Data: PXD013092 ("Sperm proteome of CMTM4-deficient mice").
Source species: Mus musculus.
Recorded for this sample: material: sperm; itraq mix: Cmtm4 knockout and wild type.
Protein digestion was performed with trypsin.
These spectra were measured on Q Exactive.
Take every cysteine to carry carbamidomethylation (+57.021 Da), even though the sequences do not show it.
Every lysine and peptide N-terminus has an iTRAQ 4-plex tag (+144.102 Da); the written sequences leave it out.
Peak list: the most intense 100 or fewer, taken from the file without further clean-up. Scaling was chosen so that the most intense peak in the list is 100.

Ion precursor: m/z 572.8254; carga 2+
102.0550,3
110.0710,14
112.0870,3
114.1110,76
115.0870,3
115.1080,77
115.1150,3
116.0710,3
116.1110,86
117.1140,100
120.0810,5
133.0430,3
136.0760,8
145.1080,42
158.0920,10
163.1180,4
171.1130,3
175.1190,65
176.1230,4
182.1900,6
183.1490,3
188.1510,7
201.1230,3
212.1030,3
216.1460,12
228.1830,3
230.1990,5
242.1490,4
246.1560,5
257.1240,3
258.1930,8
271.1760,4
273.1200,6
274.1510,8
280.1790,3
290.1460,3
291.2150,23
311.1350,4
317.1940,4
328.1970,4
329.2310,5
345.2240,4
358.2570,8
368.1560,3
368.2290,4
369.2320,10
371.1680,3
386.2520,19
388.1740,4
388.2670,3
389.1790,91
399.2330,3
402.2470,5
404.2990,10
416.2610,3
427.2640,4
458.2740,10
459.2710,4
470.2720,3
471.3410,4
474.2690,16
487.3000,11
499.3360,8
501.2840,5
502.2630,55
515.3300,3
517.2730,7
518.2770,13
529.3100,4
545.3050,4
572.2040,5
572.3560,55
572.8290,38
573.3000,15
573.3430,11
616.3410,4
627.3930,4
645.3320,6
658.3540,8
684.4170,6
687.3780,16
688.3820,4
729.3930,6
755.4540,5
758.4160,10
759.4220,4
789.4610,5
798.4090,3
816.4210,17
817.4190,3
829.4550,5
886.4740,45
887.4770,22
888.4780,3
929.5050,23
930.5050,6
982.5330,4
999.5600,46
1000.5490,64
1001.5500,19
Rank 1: ALEAEAAGLR, probability 99%
Modified residues: only the fixed ones; Molecular formula: C46[13C]3H85N14[15N]O16; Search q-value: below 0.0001; Species: Mus musculus; Residues the ladder does not order: G8-L9
Interpreted peaks:
117.1140 → reporter
116.1110 → reporter
115.1080 → reporter
114.1110 → reporter
175.1190 → y1
145.1080 → cleaved tag
572.8290 → prec(2+)
929.5050 → y9
816.4210 → y8
687.3780 → y7
216.1460 → b1
487.3000 → y5
158.0920 → y1-NH3
458.2740 → b3
658.3540 → b5
188.1510 → a1
930.5050 → y9 M+1
729.3930 → b6
329.2310 → b2
176.1230 → y1 M+1
529.3100 → b4
616.3410 → y6
328.1970 → y3-NH3
242.1490 → int. AGL
345.2240 → y3
271.1760 → y2-NH3
688.3820 → y7 M+1
112.0870 → imm. R-NH3
817.4190 → y8 M+1
102.0550 → imm. E
416.2610 → y4
798.4090 → y8-H2O
399.2330 → y4-NH3
470.2720 → y5-NH3
115.1150 → reporter